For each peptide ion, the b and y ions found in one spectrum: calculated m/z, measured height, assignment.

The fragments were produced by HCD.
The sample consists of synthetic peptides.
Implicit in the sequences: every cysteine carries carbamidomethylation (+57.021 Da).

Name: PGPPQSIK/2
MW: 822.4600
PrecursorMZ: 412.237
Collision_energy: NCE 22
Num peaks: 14
147.113 120 y1
155.081 330 b2
252.134 30 b3
260.197 20 y2
335.200 999 y6²⁺
347.229 40 y3
363.711 30 y7²⁺
475.287 20 y4
477.246 50 b5
564.278 40 b6
572.340 190 y5
669.393 559 y6
677.362 70 b7
726.414 639 y7

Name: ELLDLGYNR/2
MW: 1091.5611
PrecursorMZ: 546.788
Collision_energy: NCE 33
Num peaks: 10
175.119 140 y1
243.134 300 b2
289.162 60 y2
452.225 130 y3
471.245 50 b4
509.247 999 y4
622.331 789 y5
737.358 969 y6
850.442 739 y7
963.526 20 y8

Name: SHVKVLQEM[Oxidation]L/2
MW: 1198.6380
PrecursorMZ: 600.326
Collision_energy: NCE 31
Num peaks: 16
132.102 50 y1
225.098 999 b2
279.137 260 y2
324.167 370 b3
408.180 40 y3
452.262 80 b4
461.261 150 b8²⁺
534.779 150 b9²⁺
551.330 170 b5
556.810 80 y9²⁺
649.323 40 y5
664.414 190 b6
792.473 180 b7
876.486 170 y7
921.515 170 b8
975.554 200 y8